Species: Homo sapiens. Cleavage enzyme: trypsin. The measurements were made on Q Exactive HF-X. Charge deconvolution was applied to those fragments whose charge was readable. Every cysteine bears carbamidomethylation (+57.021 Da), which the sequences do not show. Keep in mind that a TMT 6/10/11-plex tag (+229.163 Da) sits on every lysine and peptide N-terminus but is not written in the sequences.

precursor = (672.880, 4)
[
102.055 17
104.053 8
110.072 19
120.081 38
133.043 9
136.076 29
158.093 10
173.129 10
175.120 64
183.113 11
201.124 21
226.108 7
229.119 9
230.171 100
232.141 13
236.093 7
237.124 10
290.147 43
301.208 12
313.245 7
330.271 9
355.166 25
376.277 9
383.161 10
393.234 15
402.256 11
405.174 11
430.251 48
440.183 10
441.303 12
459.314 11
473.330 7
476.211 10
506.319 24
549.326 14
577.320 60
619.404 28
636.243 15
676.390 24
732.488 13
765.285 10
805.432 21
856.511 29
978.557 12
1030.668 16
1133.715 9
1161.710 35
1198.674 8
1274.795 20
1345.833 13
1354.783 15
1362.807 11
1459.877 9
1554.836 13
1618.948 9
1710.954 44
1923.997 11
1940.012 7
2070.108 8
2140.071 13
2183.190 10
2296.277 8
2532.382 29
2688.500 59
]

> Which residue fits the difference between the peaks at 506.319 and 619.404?
Observed difference: 113.085. Matching residue: leucine or isoleucine (L/I). Residue mass: 113.084.

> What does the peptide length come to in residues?
It contains 17 residues.

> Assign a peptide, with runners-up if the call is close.
YLLLMDLQDRNEKLFYR
How sure: high, 99%

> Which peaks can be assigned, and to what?
175.120 = y1 | 1198.674 = y7 | 1354.783 = y8 | 1710.954 = y11 | 2070.108 = y14 | 2183.190 = y15 | 2296.277 = y16 | 393.234 = b1 | 506.319 = b2 | 619.404 = b3 | 732.488 = b4 | 978.557 = b6 | 158.093 = y1-NH3 | 1940.012 = y13-NH3 | 2688.500 = precursor | 102.055 = immonium E | 104.053 = immonium M | 120.081 = immonium F | 136.076 = immonium Y | 230.171 = cleaved tag